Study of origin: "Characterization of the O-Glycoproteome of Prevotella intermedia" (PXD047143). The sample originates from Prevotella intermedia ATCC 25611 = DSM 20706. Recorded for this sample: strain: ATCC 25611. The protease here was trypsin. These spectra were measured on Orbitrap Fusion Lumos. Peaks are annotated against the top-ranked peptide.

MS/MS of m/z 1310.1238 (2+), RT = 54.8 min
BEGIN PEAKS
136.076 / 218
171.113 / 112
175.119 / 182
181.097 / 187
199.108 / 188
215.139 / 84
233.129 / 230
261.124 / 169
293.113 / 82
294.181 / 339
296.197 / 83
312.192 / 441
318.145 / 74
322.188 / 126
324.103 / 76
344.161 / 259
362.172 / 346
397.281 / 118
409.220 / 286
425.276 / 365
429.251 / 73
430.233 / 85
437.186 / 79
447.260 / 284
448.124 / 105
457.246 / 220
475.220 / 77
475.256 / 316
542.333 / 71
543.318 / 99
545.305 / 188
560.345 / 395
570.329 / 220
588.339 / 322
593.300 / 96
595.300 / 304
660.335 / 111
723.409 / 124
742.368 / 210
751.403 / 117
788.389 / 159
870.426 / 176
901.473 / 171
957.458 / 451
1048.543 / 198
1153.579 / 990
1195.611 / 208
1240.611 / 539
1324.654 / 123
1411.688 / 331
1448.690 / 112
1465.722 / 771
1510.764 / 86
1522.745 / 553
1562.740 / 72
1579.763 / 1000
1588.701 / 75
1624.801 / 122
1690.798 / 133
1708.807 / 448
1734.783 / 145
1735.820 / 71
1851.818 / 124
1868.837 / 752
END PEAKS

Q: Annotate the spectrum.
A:
175.119  y1 +R
322.188  y2 +F
409.220  y3 +S
595.300  y4 +W
742.368  y5 +F
870.426  y6 +Q
957.458  y7 +S
1153.579  y9 +PV
1240.611  y10 +S
1465.722  y12 +PQ
1522.745  y13 +G
1579.763  y14 +G
1708.807  y15 +E
1868.837  y16 +C(cam)
261.124  b2 +YP
362.172  b3 +T
475.256  b4 +L
588.339  b5 +L
751.403  b6 +Y
1448.690  y12-17
1562.740  y14-17
1690.798  y15-18
1851.818  y16-17
344.161  b3-18
457.246  b4-18
570.329  b5-18
233.129  a2
447.260  a4
560.345  a5
723.409  a6
171.113  internal-PT-28
181.097  internal-PT-18
199.108  internal-PT
215.139  internal-TL
294.181  internal-PTL-18
312.192  internal-PTL
324.103  internal-YC(cam)
425.276  internal-PTLL
437.186  internal-LYC(cam)
136.076  Imm-Y

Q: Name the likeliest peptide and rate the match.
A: YPTLLYC(cam)EGGPQSPVSQFWSFR
Confidence in the match: high
Alternative assignments: none

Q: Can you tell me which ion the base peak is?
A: m/z: 1579.763 | Ion: y14 | Description: the last 14 residues (GGPQSPVSQFWSFR), charge 1+

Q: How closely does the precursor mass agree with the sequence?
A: The m/z should be 1310.1205 in theory, so the error is +2.5 ppm.

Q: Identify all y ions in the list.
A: y1, y2, y3, y4, y5, y6, y7, y9, y10, y12, y13, y14, y15 and y16.

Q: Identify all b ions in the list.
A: b2, b3, b4, b5 and b6.